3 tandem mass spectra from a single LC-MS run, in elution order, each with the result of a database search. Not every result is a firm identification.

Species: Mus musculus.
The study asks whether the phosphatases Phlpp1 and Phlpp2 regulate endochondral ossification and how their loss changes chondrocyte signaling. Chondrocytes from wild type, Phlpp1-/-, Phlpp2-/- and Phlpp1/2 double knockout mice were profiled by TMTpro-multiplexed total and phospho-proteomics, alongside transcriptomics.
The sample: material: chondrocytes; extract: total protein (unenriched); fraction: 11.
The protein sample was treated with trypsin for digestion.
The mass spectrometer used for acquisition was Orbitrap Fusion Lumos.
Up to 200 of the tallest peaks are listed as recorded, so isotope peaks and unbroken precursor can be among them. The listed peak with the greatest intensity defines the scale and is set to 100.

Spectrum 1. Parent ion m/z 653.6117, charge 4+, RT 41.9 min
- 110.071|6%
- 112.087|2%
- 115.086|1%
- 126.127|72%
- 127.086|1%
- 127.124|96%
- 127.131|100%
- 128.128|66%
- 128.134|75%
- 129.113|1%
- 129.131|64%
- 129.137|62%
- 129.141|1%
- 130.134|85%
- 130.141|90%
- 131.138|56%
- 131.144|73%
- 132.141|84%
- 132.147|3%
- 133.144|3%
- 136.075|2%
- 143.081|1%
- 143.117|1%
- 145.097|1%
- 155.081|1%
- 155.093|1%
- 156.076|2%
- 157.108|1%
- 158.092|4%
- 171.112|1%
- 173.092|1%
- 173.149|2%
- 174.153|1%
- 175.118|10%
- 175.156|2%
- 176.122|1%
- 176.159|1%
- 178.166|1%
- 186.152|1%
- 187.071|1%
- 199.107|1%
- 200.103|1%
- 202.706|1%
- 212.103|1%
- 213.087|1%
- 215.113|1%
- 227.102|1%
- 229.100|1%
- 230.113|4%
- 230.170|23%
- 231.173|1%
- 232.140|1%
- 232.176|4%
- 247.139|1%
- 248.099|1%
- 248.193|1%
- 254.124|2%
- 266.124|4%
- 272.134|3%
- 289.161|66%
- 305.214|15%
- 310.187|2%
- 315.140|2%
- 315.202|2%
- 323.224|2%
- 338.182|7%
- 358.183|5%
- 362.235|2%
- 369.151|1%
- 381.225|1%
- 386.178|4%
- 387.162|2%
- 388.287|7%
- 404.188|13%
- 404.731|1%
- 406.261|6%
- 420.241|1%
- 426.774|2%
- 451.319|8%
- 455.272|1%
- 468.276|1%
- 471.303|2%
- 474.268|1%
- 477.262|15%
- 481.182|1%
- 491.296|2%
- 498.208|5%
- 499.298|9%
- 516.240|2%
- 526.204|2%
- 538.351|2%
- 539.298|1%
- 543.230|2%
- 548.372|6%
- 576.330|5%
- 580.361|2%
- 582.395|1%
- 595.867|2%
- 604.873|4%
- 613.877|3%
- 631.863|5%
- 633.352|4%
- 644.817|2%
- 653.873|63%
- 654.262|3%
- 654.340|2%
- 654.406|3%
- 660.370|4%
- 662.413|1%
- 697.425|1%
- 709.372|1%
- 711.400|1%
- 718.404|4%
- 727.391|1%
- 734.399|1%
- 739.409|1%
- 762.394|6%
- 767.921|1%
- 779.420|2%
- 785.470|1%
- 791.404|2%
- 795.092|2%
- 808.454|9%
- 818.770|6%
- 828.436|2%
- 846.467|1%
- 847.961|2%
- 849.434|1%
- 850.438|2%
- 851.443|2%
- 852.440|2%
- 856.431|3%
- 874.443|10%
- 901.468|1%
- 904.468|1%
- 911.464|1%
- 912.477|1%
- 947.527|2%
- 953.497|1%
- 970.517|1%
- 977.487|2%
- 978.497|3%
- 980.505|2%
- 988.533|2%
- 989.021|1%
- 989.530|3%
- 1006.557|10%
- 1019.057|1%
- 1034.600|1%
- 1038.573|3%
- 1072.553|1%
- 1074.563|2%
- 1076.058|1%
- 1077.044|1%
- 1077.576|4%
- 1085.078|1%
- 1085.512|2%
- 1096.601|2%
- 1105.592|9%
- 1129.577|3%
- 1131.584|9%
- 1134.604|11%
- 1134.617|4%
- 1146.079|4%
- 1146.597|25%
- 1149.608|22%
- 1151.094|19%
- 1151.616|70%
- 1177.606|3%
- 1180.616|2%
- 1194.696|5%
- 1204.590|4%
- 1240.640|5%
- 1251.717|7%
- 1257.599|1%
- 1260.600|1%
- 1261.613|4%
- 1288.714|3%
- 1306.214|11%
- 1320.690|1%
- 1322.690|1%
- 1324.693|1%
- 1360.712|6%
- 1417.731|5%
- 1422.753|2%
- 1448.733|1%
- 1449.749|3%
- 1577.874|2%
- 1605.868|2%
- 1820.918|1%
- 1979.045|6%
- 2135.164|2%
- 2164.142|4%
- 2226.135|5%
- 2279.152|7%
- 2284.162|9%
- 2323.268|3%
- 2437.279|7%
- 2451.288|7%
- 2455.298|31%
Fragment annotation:
175.118  y_1
232.140  y_2
289.161  y_3
404.188  y_4
1006.557  y_7
539.298  y_8 2+
1134.617  y_9
1360.712  y_11
1417.731  y_12
709.372  y_12 2+
660.370  y_14 3+
2135.164  y_16
362.235  b_1
477.262  b_2
576.330  b_3
633.352  b_4
762.394  b_5
1194.696  b_6
1251.717  b_7
739.409  b_9 2+
767.921  b_10 2+
1605.868  b_11
2323.268  b_15
157.108  y_1-H2O
158.092  y_1-NH3
215.113  y_2-NH3
272.134  y_3-NH3
386.178  y_4-H2O
387.162  y_4-NH3
989.530  y_7-NH3
851.443  b_12-NH3 2+
734.399  a_5
1577.874  a_11
1306.214  parent 2+
718.404  internal-P(ox)GK(tmtpro)D
112.087  imm R-NH3
129.113  imm R
305.214  whole tag
126.127  reporter
127.124  reporter
127.131  reporter
128.128  reporter
128.134  reporter
129.131  reporter
129.137  reporter
129.141  reporter
130.134  reporter
130.141  reporter
131.138  reporter
131.144  reporter
132.141  reporter
132.147  reporter
133.144  reporter
176.122  y_1 isotope
Putative peptide: (tmtpro)-GDVGEK(tmtpro)GPEGAP(ox)GK(tmtpro)DGGR [75%]

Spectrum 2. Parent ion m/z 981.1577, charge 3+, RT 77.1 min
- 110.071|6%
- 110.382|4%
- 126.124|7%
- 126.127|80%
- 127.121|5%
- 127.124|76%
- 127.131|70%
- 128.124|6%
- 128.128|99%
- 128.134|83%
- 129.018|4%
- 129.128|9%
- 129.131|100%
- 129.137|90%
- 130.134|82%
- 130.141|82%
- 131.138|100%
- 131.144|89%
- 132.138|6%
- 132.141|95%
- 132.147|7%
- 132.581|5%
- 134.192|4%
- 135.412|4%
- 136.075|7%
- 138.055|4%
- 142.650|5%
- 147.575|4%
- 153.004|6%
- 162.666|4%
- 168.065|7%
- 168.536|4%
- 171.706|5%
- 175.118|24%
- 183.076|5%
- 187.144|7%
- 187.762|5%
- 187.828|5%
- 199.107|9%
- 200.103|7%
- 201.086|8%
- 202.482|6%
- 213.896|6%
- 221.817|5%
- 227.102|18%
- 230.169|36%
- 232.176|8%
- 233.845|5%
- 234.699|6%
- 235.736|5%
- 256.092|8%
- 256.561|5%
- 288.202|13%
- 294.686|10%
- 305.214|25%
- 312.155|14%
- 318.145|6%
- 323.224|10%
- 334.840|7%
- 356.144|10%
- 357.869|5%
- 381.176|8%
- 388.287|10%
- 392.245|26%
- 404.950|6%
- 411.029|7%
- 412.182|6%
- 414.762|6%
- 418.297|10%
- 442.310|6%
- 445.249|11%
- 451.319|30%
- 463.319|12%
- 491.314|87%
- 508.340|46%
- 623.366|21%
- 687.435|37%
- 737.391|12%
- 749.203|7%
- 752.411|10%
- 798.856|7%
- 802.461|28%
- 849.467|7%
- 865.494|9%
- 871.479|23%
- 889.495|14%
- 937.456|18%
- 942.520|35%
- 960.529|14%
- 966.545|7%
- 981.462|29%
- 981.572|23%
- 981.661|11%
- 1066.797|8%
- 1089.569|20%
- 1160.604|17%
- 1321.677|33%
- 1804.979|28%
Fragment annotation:
451.319  y_1
508.340  y_2
623.366  y_3
752.411  y_4
865.494  y_5
966.545  y_6
1321.677  y_9
392.245  b_1
491.314  b_2
687.435  b_4
802.461  b_5
889.495  b_6
960.529  b_7
1089.569  b_8
1160.604  b_9
871.479  b_6-H2O
942.520  b_7-H2O
463.319  a_2
183.076  internal-AE-H2O
199.107  internal-PE-CO
200.103  internal-AQ
201.086  internal-AE
227.102  internal-PE
312.155  internal-PVD
356.144  internal-PEE
305.214  whole tag
126.124  reporter
126.127  reporter
127.121  reporter
127.124  reporter
127.131  reporter
128.124  reporter
128.128  reporter
128.134  reporter
129.128  reporter
129.131  reporter
129.137  reporter
130.134  reporter
130.141  reporter
131.138  reporter
131.144  reporter
132.138  reporter
132.141  reporter
132.147  reporter
Putative peptide: (tmtpro)-SVPVDSAEAQSGGMPEETLEN(deam)GK(tmtpro) [99%]

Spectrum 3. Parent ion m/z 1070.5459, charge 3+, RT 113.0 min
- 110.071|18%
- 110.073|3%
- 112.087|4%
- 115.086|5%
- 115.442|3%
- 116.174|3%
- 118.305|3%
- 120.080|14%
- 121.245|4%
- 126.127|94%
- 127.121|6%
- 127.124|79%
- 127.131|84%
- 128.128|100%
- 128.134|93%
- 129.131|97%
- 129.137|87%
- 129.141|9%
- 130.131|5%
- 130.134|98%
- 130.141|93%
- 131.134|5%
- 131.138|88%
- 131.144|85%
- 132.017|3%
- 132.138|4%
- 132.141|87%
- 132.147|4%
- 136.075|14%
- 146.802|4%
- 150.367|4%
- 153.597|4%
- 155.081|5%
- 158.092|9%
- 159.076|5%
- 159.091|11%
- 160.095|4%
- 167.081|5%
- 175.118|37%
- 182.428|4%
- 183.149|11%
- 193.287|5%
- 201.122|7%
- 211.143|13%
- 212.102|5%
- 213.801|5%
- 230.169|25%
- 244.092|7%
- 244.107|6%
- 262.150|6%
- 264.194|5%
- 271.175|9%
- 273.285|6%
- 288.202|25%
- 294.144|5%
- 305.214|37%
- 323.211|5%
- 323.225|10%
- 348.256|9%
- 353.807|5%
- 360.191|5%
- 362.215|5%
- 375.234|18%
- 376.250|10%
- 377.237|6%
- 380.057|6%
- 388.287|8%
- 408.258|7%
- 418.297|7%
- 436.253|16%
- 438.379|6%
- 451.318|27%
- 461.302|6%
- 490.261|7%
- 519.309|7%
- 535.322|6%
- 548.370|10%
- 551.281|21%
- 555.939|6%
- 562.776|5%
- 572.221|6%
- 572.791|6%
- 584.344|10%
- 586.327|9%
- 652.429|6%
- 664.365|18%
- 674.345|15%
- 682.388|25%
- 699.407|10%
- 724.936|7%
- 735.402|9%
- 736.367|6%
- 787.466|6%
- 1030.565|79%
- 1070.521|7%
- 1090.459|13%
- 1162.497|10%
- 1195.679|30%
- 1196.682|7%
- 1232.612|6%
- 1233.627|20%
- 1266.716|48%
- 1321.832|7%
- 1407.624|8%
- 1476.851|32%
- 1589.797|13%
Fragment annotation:
175.118  y_1
288.202  y_2
375.234  y_3
490.261  y_4
376.250  b_1
1195.679  b_5
1266.716  b_6
682.388  b_7 2+
1476.851  b_8
158.092  y_1-NH3
271.175  y_2-NH3
674.345  y_6-CH4SO
1090.459  y_10-CH4SO
348.256  a_1
112.087  imm R-NH3
120.080  imm F
305.214  whole tag
126.127  reporter
127.121  reporter
127.124  reporter
127.131  reporter
128.128  reporter
128.134  reporter
129.131  reporter
129.137  reporter
129.141  reporter
130.131  reporter
130.134  reporter
130.141  reporter
131.134  reporter
131.138  reporter
131.144  reporter
132.138  reporter
132.141  reporter
132.147  reporter
1196.682  b_5 isotope
Putative peptide: (tmtpro)-AK(tmtpro)EEEAPLLFFVAGEDDM(ox)TDSLR at M+2 [85%]